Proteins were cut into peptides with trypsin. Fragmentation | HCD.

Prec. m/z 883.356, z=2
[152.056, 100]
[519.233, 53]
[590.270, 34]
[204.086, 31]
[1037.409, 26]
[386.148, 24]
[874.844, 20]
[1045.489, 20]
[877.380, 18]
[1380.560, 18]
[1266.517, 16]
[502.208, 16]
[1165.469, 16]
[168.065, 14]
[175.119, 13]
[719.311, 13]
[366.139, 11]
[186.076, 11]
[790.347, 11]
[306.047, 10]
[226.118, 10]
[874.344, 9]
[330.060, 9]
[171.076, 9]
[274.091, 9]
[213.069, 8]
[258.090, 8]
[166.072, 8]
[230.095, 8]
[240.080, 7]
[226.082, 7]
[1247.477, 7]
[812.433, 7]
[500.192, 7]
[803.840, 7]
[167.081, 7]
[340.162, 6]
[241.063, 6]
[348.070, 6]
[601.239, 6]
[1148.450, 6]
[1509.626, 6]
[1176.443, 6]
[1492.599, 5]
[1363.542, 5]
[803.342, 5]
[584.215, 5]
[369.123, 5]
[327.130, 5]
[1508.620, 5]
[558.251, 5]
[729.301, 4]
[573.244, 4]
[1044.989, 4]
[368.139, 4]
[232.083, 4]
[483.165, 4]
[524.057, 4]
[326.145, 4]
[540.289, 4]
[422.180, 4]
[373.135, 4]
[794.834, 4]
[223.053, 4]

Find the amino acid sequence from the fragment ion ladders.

Precursor m/z = 883.356, charge = 2+, neutral mass = 1764.697 Da.

y series (read from the C-terminus; start 19.018, water plus a proton):
y1 175.119: +156.101 = R
y3 422.180: +247.061 = a gap, perhaps C(+57.02) + S
y4 519.233: +97.053 = P
y5 590.270: +71.037 = A
y6 719.311: +129.041 = E
y7 790.347: +71.036 = A
y8 877.380: +87.033 = S
y9 1037.409: +160.029 = C(+57.02)
y10 1165.469: +128.060 = Q
y11 1266.517: +101.048 = T
y12 1380.560: +114.043 = N
y13 1508.620: +128.060 = Q
Last y -> MH+ (whole peptide): 257.08 = a gap, perhaps C(+57.02) + P, or E + Q

The b ions, taken from the N-terminus, build up from a proton (1.007):
b2 258.090: +257.083 = a gap, perhaps C(+57.02) + P, or E + Q
b3 386.148: +128.058 = Q
b4 500.192: +114.044 = N
b5 601.239: +101.047 = T
b6 729.301: +128.062 = Q
b 1176.443: +447.142 = an unread stretch
b 1247.477: +71.034 = A

Partial sequence: [gap 257.083]QNTQC[Carbamidomethyl]SAEAP[gap 247.061]R.

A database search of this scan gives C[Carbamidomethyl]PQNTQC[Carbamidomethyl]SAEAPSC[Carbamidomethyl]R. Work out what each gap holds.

C[Carbamidomethyl]P accounts for the 257.083 gap (calc. 257.083).
SC[Carbamidomethyl] accounts for the 247.061 gap (calc. 247.063).
Total: 1764.698 Da calculated, 1764.697 Da from the precursor.

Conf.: 99%
Peak labels: 175.12 is y1, 226.12 is internal-PQ, 230.10 is a2, 240.08 is b2-H2O, 258.09 is b2, 340.16 is internal-PQN, 368.14 is b3-H2O, 369.12 is b3-NH3, 386.15 is b3, 422.18 is y3, 483.17 is b4-NH3, 500.19 is b4, 502.21 is y4-NH3, 519.23 is y4, 573.24 is y5-NH3, 584.22 is b5-NH3, 590.27 is y5, 601.24 is b5, 719.31 is y6, 729.30 is b6, 790.35 is y7, 803.34 is y14++, 803.84 is y14++ isotope, 874.34 is parent-H2O++, 874.84 is parent-NH3++, 877.38 is y8, 1037.41 is y9, 1148.45 is y10-NH3, 1165.47 is y10, 1176.44 is b10, 1247.48 is b11, 1266.52 is y11, 1363.54 is y12-NH3, 1380.56 is y12, 1508.62 is y13, 1509.63 is y13 isotope